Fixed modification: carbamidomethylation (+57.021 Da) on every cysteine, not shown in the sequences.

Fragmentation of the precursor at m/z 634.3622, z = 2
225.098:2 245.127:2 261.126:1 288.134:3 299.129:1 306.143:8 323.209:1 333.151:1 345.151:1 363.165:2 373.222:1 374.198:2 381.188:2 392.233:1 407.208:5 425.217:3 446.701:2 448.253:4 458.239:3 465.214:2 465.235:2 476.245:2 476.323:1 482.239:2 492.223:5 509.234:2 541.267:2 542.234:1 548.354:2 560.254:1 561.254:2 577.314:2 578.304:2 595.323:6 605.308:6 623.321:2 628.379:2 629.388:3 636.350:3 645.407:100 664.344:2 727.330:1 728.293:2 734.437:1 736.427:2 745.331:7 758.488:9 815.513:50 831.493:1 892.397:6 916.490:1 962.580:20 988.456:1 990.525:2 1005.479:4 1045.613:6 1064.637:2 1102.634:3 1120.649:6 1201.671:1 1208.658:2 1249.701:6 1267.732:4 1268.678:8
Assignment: FSQFIDVKRK (90%)
Elemental formula: C59H94N16O15
Precursor error: +1.1 ppm
Cleavages seen: 4 of 9
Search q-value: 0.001
Organism: Mus musculus
Precursor neutral mass: 1266.710 Da
Order taken from the database: S2-Q3, D6-K10
Fragment assignments: y5+ 645.41, y5++ 323.21, y6+ 758.49, y9+ 1120.65, b3+ 363.17, b5+ 623.32, y5-NH3+ 628.38, y9-H2O+ 1102.63, b3-H2O+ 345.15, b4-H2O+ 492.22, b5-H2O+ 605.31, a5+ 595.32

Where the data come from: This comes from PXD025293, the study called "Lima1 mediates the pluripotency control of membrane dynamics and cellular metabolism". Sample species: Mus musculus. Proximity-biotinylated lysates (1 mg) digested with LysC/trypsin; biotinylated peptides enriched with anti-biotin antibody beads; C18 Stage tips; nanoElute C18 90 min gradient; timsTOF Pro positive mode PASEF. Conditions of this sample: treatment: proximity-dependent biotinylation of Lima1 interactors; extract: anti-biotin antibody enrichment of biotinylated peptides. Peptides were produced with trypsin as the protease. Instrument = timsTOF Pro. Peaks come from MaxQuant's processed lists, in which most multiply charged fragments are given as 1+.